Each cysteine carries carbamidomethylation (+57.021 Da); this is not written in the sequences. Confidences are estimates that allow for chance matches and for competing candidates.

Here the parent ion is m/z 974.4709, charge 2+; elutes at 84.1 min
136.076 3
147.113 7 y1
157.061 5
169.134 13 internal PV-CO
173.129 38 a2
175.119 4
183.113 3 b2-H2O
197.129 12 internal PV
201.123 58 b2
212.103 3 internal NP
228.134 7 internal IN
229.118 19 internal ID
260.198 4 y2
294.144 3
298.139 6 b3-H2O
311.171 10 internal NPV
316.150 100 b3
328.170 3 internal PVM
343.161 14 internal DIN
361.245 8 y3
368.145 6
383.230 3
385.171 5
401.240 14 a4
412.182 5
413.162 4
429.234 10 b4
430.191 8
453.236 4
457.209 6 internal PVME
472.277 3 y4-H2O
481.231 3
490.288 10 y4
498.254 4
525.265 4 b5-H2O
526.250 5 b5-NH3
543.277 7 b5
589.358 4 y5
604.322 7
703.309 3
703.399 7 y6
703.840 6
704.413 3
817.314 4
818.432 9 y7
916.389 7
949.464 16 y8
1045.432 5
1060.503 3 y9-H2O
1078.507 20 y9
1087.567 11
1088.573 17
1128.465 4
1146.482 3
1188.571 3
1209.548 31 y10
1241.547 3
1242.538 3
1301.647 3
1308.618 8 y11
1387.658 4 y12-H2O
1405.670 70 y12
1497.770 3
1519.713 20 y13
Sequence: SIDINPVMEMDNVETIK (prob. 99%)
Mods: none
Monoisotopic mass: 1946.9329 Da
Mass error: -2.9 ppm
Matched intensity: 80%
Bonds covered: 15 of 16
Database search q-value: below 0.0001
Protein: Transcriptional regulator, LysR family (MXAN_1402, Q1DCG4)
Protein positions: 212-228
Stretches of unproven order: S1-I2

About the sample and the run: The specimen is from Myxococcus xanthus DK 1622. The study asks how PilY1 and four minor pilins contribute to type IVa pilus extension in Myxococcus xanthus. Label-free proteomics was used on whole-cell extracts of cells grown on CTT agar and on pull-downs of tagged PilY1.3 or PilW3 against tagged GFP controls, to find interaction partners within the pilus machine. Sample conditions: strain: DK1622 derivative. Cleavage enzyme: trypsin. Measurements were performed with Q Exactive as the instrument.